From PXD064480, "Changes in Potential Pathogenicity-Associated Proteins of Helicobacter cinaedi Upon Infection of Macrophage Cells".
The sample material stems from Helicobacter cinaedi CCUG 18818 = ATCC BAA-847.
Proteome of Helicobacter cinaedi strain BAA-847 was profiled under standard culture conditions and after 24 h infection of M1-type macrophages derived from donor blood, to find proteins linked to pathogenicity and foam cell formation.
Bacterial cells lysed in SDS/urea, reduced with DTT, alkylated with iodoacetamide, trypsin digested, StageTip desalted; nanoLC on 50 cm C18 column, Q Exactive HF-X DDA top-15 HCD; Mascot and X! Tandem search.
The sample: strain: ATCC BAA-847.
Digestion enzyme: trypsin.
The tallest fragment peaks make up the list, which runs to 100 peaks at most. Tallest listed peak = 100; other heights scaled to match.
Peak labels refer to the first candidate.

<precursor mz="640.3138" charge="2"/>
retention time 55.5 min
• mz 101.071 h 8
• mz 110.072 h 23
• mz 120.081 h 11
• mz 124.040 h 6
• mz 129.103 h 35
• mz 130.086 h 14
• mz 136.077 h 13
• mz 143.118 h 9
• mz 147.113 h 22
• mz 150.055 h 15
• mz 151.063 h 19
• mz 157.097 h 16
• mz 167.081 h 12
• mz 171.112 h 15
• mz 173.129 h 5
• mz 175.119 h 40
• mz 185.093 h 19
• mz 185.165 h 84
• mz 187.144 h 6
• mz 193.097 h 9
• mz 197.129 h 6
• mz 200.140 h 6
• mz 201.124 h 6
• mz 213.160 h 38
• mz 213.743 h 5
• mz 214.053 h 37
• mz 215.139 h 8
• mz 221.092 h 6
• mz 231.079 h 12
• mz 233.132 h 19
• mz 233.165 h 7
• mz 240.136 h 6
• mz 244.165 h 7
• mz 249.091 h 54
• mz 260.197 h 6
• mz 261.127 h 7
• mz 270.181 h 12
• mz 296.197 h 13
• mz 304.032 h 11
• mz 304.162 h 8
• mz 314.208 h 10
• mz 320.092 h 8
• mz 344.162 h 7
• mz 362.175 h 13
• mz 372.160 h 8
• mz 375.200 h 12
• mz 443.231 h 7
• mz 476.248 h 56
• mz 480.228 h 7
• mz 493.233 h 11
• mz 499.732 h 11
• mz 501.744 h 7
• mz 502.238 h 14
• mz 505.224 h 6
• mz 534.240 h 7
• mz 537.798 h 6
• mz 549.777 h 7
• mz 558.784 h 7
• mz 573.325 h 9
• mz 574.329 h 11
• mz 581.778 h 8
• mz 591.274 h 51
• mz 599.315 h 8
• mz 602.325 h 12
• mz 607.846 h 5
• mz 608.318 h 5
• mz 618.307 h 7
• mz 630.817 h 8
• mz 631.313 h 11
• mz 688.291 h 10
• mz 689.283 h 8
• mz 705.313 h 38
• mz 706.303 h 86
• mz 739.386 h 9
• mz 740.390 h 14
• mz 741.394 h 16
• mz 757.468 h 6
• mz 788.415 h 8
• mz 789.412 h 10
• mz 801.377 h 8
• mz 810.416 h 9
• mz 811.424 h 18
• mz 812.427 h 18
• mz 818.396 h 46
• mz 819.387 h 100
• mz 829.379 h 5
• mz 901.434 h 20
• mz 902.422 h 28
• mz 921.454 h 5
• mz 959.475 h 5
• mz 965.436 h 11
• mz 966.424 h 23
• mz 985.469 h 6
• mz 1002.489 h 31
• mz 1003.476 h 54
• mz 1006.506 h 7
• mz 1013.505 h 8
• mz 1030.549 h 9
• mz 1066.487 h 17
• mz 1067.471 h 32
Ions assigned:
- 175.119: y1 +R
- 304.162: y2 +E
- 375.200: y3 +A
- 476.248: y4 +T
- 591.274: y5 +D
- 706.303: y6 +N(+0.98)
- 819.387: y7 +L
- 966.424: y8 +M(+15.99)
- 1067.471: y9 +T
- 534.240: y9(2+)
- 213.160: b2 +VL
- 314.208: b3 +T
- 574.329: b5 +M(+15.99)L
- 688.291: y6-18
- 689.283: y6-17
- 801.377: y7-18
- 902.422: y8-64
- 1003.476: y9-64
- 502.238: y9-64(2+)
- 581.778: y10-18(2+)
- 296.197: b3-18
- 443.231: b4-18
- 740.390: b7-64
- 185.165: a2
- 608.318: parent-64(2+)
- 631.313: parent-18(2+)
- 362.175: int. LTM(+15.99)
Suggested sequence: VLTM(+15.99)LN(+0.98)DTAER (confidence 99%)
Elemental formula: C52H90N14O21S; Calculated mass: 1278.6126 Da; Bond coverage: 9 of 10; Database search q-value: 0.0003; From protein: Cysteine synthase (cysK_2, A0AAI8QFI1); Location: 281-291; Neutral mass: 1278.613 Da; Order not shown by the fragments: V1-L2